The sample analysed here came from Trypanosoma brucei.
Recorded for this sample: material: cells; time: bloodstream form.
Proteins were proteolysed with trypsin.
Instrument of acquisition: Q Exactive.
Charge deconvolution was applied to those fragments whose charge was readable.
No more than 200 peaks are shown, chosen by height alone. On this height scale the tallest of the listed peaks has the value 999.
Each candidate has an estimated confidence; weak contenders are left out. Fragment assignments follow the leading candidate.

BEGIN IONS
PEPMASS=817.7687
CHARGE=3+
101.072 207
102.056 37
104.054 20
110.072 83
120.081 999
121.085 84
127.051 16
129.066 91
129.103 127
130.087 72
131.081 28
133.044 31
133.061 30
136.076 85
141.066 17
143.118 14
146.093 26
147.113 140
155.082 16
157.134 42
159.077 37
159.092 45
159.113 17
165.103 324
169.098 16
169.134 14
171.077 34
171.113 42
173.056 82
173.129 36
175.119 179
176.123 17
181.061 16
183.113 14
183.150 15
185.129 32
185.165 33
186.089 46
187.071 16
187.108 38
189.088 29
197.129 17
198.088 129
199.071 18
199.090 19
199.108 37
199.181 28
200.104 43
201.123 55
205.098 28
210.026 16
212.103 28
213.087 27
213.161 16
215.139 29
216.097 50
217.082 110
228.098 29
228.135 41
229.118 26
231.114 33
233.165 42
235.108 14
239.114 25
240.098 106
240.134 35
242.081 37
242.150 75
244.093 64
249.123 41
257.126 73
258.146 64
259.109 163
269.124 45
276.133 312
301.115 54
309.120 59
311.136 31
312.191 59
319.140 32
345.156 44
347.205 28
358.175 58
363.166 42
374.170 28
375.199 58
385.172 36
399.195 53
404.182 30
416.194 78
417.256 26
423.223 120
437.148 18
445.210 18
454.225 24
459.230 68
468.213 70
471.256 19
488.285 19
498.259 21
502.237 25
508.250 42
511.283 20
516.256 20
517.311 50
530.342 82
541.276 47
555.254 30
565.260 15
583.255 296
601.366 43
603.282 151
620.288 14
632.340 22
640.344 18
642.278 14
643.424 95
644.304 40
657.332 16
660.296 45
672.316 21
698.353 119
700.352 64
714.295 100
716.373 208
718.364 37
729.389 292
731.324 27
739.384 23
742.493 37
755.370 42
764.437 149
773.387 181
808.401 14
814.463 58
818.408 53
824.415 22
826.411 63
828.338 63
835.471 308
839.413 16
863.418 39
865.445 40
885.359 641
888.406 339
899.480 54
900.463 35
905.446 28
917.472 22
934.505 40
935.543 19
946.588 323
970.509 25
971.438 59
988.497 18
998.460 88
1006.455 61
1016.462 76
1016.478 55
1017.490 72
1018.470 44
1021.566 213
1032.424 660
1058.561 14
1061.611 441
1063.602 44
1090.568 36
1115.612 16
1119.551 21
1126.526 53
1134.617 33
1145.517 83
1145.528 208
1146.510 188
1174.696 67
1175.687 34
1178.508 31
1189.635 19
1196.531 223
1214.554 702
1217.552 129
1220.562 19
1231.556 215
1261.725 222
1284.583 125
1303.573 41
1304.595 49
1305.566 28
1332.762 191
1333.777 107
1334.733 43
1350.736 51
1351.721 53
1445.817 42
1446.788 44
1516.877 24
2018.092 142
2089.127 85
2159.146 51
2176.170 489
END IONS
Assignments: 175.119: y1 +R, 417.256: y3 +NK, 530.342: y4 +L, 643.424: y5 +I, 742.493: y6 +V, 946.588: y8 +GF, 1061.611: y9 +N(deam), 1174.696: y10 +L, 1261.725: y11 +S, 1332.762: y12 +A, 1516.877: y14 +AI, 2018.092: y19, 2089.127: y20 +A, 2176.170: y21 +S, 276.133: b2 +FQ, 363.166: b3 +S, 1006.455: b10, 1119.551: b11 +I, 814.463: y15-NH3(2+), 2159.146: y21-NH3, 259.109: b2-NH3, 345.156: b3-H2O, 416.194: b4-H2O, 399.195: int. AQQA, 101.072: imm. Q, 120.081: imm. F, 121.085: imm. F+i, 176.123: y1+i, 1333.777: y12+i
Sequence: FQSASSAQQAIASLN(deam)GFVILNKR - 0.99
Modifications: deamidation on N15; Monoisotopic mass: 2450.2918 Da; Backbone bonds with an ion: 15 of 22; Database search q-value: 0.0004; Precursor neutral mass: 2450.284 Da; Order not shown by the fragments: F1-Q2, S5-Q9, G16-F17, N21-K22